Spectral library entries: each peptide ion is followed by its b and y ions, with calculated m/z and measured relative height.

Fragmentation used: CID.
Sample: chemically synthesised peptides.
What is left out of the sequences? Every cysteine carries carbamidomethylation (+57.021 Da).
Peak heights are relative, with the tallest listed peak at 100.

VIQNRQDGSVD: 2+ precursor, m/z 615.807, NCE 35
{213.160, 8%} (b2+)
{233.113, 22%} (y2+)
{320.145, 5%} (y3+)
{341.218, 12%} (b3+)
{377.167, 9%} (y4+)
{427.728, 3%} (b7++)
{455.261, 3%} (b4+)
{456.238, 6%} (b8++)
{492.194, 17%} (y5+)
{499.754, 48%} (b9++)
{509.731, 61%} (y9++)
{549.289, 100%} (b10++)
{566.273, 6%} (y10++)
{739.421, 28%} (b6+)
{776.353, 6%} (y7+)
{854.448, 28%} (b7+)
{890.396, 25%} (y8+)
{911.469, 14%} (b8+)
{998.501, 47%} (b9+)
{1018.455, 23%} (y9+)

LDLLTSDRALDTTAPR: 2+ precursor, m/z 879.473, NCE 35
{272.172, 1%} (y2+)
{342.202, 1%} (b3+)
{343.209, 1%} (y3+)
{444.257, 1%} (y4+)
{500.780, 26%} (y9++)
{545.304, 60%} (y5+)
{643.366, 1%} (b6+)
{652.334, 1%} (y12++)
{660.331, 3%} (y6+)
{708.876, 1%} (y13++)
{743.891, 3%} (b14++)
{758.393, 2%} (b7+)
{765.418, 100%} (y14++)
{773.415, 2%} (y7+)
{822.931, 2%} (y15++)
{844.452, 5%} (y8+)
{914.494, 2%} (b8+)
{985.531, 12%} (b9+)
{1000.553, 2%} (y9+)
{1098.615, 2%} (b10+)
{1213.642, 56%} (b11+)
{1486.775, 4%} (b14+)

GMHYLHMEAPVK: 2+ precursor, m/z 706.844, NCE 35
{246.181, 2%} (y2+)
{326.128, 19%} (b3+)
{343.234, 21%} (y3+)
{406.210, 2%} (y7++)
{414.271, 34%} (y4+)
{462.752, 3%} (y8++)
{489.191, 23%} (b4+)
{500.212, 3%} (b8++)
{535.731, 11%} (b9++)
{543.314, 10%} (y5+)
{544.284, 5%} (y9++)
{584.257, 21%} (b10++)
{602.276, 37%} (b5+)
{612.813, 100%} (y10++)
{633.792, 18%} (b11++)
{674.354, 36%} (y6+)
{678.334, 15%} (y11++)
{739.334, 18%} (b6+)
{811.413, 62%} (y7+)
{870.375, 17%} (b7+)
{924.497, 65%} (y8+)
{999.418, 48%} (b8+)
{1070.455, 48%} (b9+)
{1087.560, 52%} (y9+)
{1167.507, 2%} (b10+)
{1224.619, 3%} (y10+)
{1266.576, 14%} (b11+)

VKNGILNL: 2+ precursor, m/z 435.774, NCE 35
{132.102, 12%} (y1+)
{200.121, 6%} (b4++)
{228.171, 69%} (b2+)
{246.145, 44%} (y2+)
{313.205, 3%} (b6++)
{342.214, 14%} (b3+)
{359.229, 60%} (y3+)
{370.227, 38%} (b7++)
{386.240, 3%} (y7++)
{399.235, 10%} (b4+)
{472.313, 6%} (y4+)
{512.319, 59%} (b5+)
{529.334, 5%} (y5+)
{625.403, 71%} (b6+)
{643.377, 100%} (y6+)
{739.446, 51%} (b7+)
{771.472, 26%} (y7+)

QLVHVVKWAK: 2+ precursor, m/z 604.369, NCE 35
{218.150, 14%} (y2+)
{242.150, 17%} (b2+)
{341.218, 28%} (b3+)
{404.229, 53%} (y3+)
{434.264, 56%} (y7++)
{478.277, 19%} (b4+)
{483.798, 47%} (y8++)
{495.798, 6%} (b8++)
{531.316, 72%} (b9++)
{532.324, 61%} (y4+)
{540.340, 47%} (y9++)
{577.346, 69%} (b5+)
{631.393, 75%} (y5+)
{676.414, 22%} (b6+)
{730.461, 64%} (y6+)
{804.509, 22%} (b7+)
{867.520, 100%} (y7+)
{966.588, 72%} (y8+)
{990.588, 11%} (b8+)
{1061.625, 39%} (b9+)
{1079.672, 14%} (y9+)

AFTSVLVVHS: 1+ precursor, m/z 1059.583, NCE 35
{342.177, 3%} (y3+)
{441.246, 5%} (y4+)
{506.261, 3%} (b5+)
{554.330, 11%} (y5+)
{619.345, 13%} (b6+)
{653.398, 2%} (y6+)
{718.413, 35%} (b7+)
{740.430, 3%} (y7+)
{817.482, 24%} (b8+)
{841.478, 7%} (y8+)
{954.541, 100%} (b9+)

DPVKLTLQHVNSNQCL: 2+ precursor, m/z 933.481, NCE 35
{292.133, 3%} (y2+)
{312.155, 4%} (b3+)
{420.191, 4%} (y3+)
{440.250, 3%} (b4+)
{516.795, 1%} (b9++)
{534.234, 4%} (y4+)
{553.334, 7%} (b5+)
{566.330, 2%} (b10++)
{621.266, 5%} (y5+)
{623.351, 2%} (b11++)
{654.382, 7%} (b6+)
{657.317, 2%} (y11++)
{666.867, 2%} (b12++)
{713.859, 3%} (y12++)
{723.889, 4%} (b13++)
{735.309, 12%} (y6+)
{767.466, 12%} (b7+)
{777.906, 15%} (y13++)
{787.918, 24%} (b14++)
{827.441, 11%} (y14++)
{834.377, 9%} (y7+)
{867.933, 65%} (b15++)
{875.967, 100%} (y15++)
{895.525, 20%} (b8+)
{971.436, 32%} (y8+)
{1032.584, 10%} (b9+)
{1099.495, 8%} (y9+)
{1131.652, 31%} (b10+)
{1212.579, 12%} (y10+)
{1245.695, 15%} (b11+)
{1313.627, 16%} (y11+)
{1332.727, 8%} (b12+)
{1426.711, 12%} (y12+)
{1446.770, 8%} (b13+)
{1554.806, 4%} (y13+)
{1574.828, 3%} (b14+)

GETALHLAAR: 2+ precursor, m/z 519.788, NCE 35
{175.119, 17%} (y1+)
{187.071, 4%} (b2+)
{246.156, 6%} (y2+)
{284.172, 13%} (y5++)
{288.119, 12%} (b3+)
{305.153, 2%} (b6++)
{317.193, 22%} (y3+)
{340.714, 14%} (y6++)
{359.156, 17%} (b4+)
{361.695, 2%} (b7++)
{376.232, 24%} (y7++)
{397.214, 4%} (b8++)
{426.756, 17%} (y8++)
{430.277, 44%} (y4+)
{432.732, 11%} (b9++)
{472.240, 23%} (b5+)
{491.277, 16%} (y9++)
{567.336, 100%} (y5+)
{609.299, 52%} (b6+)
{680.420, 44%} (y6+)
{722.383, 26%} (b7+)
{751.457, 24%} (y7+)
{793.420, 9%} (b8+)
{852.505, 2%} (y8+)
{864.457, 8%} (b9+)

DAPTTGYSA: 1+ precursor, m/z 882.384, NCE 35
{486.219, 2%} (b5+)
{498.219, 8%} (y5+)
{543.241, 6%} (b6+)
{599.267, 3%} (y6+)
{696.320, 100%} (y7+)
{706.304, 59%} (b7+)
{767.357, 2%} (y8+)
{793.336, 36%} (b8+)

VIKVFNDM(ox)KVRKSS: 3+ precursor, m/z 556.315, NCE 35
{213.160, 3%} (b2+)
{341.255, 2%} (b3+)
{426.242, 21%} (y7++)
{440.323, 6%} (b4+)
{477.278, 2%} (y4+)
{483.755, 2%} (y8++)
{540.777, 1%} (y9++)
{576.346, 3%} (y5+)
{587.392, 2%} (b5+)
{614.311, 15%} (y10++)
{663.845, 27%} (y11++)
{704.441, 1%} (y6+)
{727.893, 100%} (y12++)
{784.435, 5%} (y13++)
{816.461, 5%} (b7+)
{851.477, 2%} (y7+)

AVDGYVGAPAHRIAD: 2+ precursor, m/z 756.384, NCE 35
{286.140, 2%} (b3+)
{343.161, 2%} (b4+)
{390.212, 5%} (y7++)
{454.241, 5%} (y9++)
{474.267, 12%} (y4+)
{503.775, 8%} (y10++)
{506.225, 22%} (b5+)
{519.754, 2%} (b11++)
{585.307, 5%} (y11++)
{597.804, 16%} (b12++)
{605.293, 16%} (b6+)
{611.326, 11%} (y5+)
{613.817, 58%} (y12++)
{654.346, 35%} (b13++)
{662.314, 8%} (b7+)
{671.331, 39%} (y13++)
{682.363, 6%} (y6+)
{689.865, 96%} (b14++)
{720.865, 15%} (y14++)
{733.352, 24%} (b8+)
{779.416, 100%} (y7+)
{830.404, 2%} (b9+)
{850.453, 17%} (y8+)
{901.441, 3%} (b10+)
{907.474, 88%} (y9+)
{1006.543, 36%} (y10+)
{1038.500, 13%} (b11+)
{1169.606, 2%} (y11+)
{1194.601, 3%} (b12+)
{1226.628, 2%} (y12+)
{1341.655, 3%} (y13+)

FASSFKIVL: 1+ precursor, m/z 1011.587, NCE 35
{472.349, 3%} (y4+)
{540.245, 8%} (b5+)
{619.418, 1%} (y5+)
{668.340, 13%} (b6+)
{706.450, 2%} (y6+)
{781.424, 82%} (b7+)
{793.482, 3%} (y7+)
{880.493, 100%} (b8+)

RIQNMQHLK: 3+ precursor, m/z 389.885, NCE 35
{130.602, 7%} (y2++)
{147.113, 12%} (y1+)
{199.629, 9%} (b3++)
{256.651, 9%} (b4++)
{260.197, 23%} (y2+)
{263.161, 2%} (y4++)
{270.192, 19%} (b2+)
{322.171, 6%} (b5++)
{328.681, 21%} (y5++)
{397.256, 20%} (y3+)
{398.251, 32%} (b3+)
{449.732, 1%} (y7++)
{454.730, 51%} (b7++)
{506.274, 1%} (y8++)
{511.272, 53%} (b8++)
{512.294, 100%} (b4+)
{525.314, 55%} (y4+)
{643.334, 8%} (b5+)
{656.355, 14%} (y5+)
{770.398, 8%} (y6+)
{771.393, 16%} (b6+)
{908.452, 2%} (b7+)

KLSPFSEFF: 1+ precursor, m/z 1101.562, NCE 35
{313.155, 1%} (y2+)
{329.218, 2%} (b3+)
{426.271, 1%} (b4+)
{529.229, 3%} (y4+)
{573.340, 12%} (b5+)
{660.372, 11%} (b6+)
{676.298, 3%} (y5+)
{773.350, 100%} (y6+)
{789.414, 55%} (b7+)
{860.383, 39%} (y7+)
{936.483, 96%} (b8+)
{973.467, 6%} (y8+)